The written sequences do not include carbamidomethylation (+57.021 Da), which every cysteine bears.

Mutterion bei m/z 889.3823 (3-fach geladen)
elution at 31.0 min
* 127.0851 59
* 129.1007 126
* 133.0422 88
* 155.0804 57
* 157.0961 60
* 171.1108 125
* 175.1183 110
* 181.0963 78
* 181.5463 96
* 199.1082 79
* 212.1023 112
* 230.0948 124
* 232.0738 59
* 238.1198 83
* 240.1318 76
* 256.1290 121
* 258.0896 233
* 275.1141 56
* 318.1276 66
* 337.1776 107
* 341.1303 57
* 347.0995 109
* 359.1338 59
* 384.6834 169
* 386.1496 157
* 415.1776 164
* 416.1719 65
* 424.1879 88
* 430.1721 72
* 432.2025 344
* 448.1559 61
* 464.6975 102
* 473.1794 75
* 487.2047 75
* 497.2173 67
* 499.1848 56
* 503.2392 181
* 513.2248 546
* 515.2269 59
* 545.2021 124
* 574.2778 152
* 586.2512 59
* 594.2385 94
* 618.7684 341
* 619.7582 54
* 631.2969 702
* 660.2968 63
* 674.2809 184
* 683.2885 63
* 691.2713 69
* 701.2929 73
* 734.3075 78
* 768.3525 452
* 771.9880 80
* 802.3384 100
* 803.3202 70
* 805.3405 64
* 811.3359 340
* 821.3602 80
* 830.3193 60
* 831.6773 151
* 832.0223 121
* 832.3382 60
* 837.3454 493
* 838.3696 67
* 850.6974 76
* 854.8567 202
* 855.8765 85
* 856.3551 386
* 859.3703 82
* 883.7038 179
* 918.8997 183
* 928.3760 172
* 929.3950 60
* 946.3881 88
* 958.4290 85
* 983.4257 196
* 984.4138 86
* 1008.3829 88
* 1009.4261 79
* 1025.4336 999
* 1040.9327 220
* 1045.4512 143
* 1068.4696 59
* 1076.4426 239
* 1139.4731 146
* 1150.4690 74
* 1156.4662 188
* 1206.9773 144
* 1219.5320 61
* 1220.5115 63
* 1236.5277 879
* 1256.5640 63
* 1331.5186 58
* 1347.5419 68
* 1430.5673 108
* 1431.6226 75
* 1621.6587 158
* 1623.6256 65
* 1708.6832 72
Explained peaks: int(GP-CO) at 127.09, a2 at 129.10, immonium C(cam) at 133.04, int(GP) at 155.08, b2 at 157.10, int(PT-CO) at 171.11, y1 at 175.12, int(PT-H2O) at 181.10, int(PT) at 199.11, int(PN) at 212.10, int(PC-CO) at 230.09, int(CA) at 232.07, int(AAP) at 240.13, int(GPT) at 256.13, int(PC) at 258.09, y2-NH3 at 318.13, int(CAD) at 347.10, int(PTC) at 359.13, y7²⁺ at 384.68, int(PCQ) at 386.15, y3-NH3 at 415.18, int(PTCA) at 430.17, y3 at 432.20, y8²⁺ at 464.70, int(SPCQ) at 473.18, b5-H2O at 497.22, y4 at 503.24, y9²⁺ at 513.22, b5 at 515.23, int(PTCAD) at 545.20, y5 at 574.28, b6 at 586.25, int(PCHGAA) at 594.24, y11²⁺ at 618.77, y6 at 631.30, y12-NH3²⁺ at 674.28, b7-H2O at 683.29, b7 at 701.29, y7 at 768.35, a8 at 802.34, y14²⁺ at 811.34, b15²⁺ at 821.36, b8 at 830.32, y22³⁺ at 837.35, y15²⁺ at 854.86, y23³⁺ at 856.36, p-NH3³⁺ at 883.70, y16²⁺ at 918.90, y8 at 928.38, b9 at 958.43, y17²⁺ at 983.43, b18-H2O²⁺ at 1009.43, y9 at 1025.43, y18²⁺ at 1040.93, b10 at 1045.45, y19²⁺ at 1076.44, y10 at 1139.47, y20²⁺ at 1156.47, y21²⁺ at 1206.98, y11-NH3 at 1219.53, y11 at 1236.53, y12-NH3 at 1347.54, b13 at 1430.57, y14 at 1621.66, y15 at 1708.68
Matches: {"VGPTCADEKSPCQPNPCHGAAPCR": "firm"}
Elemental formula: C106H168N36O37S4 | Theoretical neutral mass: 2665.1254 Da | Mass error: -0.1 ppm | Backbone bonds with an ion: 20 of 23 | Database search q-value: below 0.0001 | From protein: Agrin (AGRN, O00468) | Measured neutral mass: 2665.125 Da | Order not fixed by the main ion series: P11-Q13, P22-C23

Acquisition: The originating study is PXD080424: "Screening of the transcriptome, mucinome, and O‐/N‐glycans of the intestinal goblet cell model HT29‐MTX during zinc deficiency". The sample material stems from Homo sapiens. The digesting enzyme was trypsin. Spectra were recorded on Orbitrap Eclipse using HCD fragmentation.